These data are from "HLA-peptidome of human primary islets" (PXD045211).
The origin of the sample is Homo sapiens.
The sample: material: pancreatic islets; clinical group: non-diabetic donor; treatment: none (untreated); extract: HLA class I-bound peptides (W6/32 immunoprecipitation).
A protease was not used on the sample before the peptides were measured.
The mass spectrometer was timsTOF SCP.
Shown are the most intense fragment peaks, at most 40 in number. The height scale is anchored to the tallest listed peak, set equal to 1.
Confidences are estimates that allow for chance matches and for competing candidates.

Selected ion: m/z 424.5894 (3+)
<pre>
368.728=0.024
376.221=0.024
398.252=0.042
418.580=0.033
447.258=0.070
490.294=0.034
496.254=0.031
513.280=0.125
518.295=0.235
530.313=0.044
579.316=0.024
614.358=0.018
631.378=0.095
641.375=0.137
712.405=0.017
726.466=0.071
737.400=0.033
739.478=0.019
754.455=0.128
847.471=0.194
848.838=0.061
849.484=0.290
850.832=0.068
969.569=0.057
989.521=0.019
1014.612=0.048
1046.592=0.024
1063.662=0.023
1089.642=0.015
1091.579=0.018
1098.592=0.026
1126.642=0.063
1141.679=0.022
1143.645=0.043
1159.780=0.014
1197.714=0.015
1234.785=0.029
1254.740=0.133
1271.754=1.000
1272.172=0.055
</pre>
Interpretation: RLQDKLAATQK (0.99)
PTMs: none
Elemental formula: C54H98N18O17
Error: +8.4 ppm
Cleavages seen: 6 of 10
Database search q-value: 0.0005
Protein match: Mitoregulin (MTLN, Q8NCU8)
Location: 41-51
Neutral mass: 1270.746 Da
Residues whose order the peaks leave open: R1-Q3, T9-K11
Annotation:
mz,ion
368.728,b6-H2O 2+
376.221,y3
398.252,b3
418.580,prec-H2O 3+
447.258,y4
490.294,b9-H2O 2+
496.254,b4-NH3
513.280,b4
518.295,y5
614.358,y6-NH3
631.378,y6
641.375,b5
726.466,a6
754.455,b6
1271.754,prec